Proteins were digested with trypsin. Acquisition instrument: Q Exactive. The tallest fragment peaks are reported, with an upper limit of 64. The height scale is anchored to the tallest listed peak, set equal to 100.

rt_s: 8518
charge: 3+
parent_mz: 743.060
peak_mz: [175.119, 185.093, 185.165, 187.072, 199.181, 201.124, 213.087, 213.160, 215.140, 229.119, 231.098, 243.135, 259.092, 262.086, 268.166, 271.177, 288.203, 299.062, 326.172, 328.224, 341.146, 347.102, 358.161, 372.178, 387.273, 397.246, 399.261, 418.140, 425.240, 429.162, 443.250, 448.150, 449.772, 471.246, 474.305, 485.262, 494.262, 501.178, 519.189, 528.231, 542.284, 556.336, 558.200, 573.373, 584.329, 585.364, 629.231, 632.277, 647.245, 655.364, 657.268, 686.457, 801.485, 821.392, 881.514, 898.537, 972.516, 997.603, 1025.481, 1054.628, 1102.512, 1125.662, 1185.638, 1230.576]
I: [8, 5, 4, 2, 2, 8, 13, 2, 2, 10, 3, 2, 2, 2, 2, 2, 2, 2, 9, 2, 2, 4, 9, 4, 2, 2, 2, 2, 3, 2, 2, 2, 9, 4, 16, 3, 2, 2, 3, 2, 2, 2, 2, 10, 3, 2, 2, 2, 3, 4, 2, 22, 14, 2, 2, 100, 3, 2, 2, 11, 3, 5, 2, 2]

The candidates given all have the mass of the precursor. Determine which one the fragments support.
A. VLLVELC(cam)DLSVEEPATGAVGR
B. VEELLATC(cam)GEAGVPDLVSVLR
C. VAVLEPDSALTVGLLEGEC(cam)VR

Answer: B
How many b and y ions does each candidate match? 2 for A, 19 for B and 1 for C.

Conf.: confident, 99%
Interpreted peaks:
y1 +R	175.119
y2 +L	288.203
y3 +V	387.273
y4 +S	474.305
y5 +V	573.373
y6 +L	686.457
y7 +D	801.485
y8 +P	898.537
y8(2+)	449.772
y9 +V	997.603
y10 +G	1054.628
y11 +A	1125.662
b2 +VE	229.119
b3 +E	358.161
b4 +L	471.246
b5 +L	584.329
b6 +A	655.364
b10	1102.512
b12 +AG	1230.576
y2-NH3	271.177
y8-NH3	881.514
a2	201.124
a4	443.250
a5	556.336
PD-CO internal	185.093
LV-CO internal	185.165
GE internal	187.072
PD internal	213.087
LV internal	213.160
EL-CO internal	215.140
EE-CO internal	231.098
EL internal	243.135
EE internal	259.092
TC(cam) internal	262.086
PDL internal	326.172
C(cam)GE internal	347.102
EEL internal	372.178
LLAT internal	399.261
C(cam)GEA internal	418.140
VPDL internal	425.240
TC(cam)GE internal	448.150
EELL internal	485.262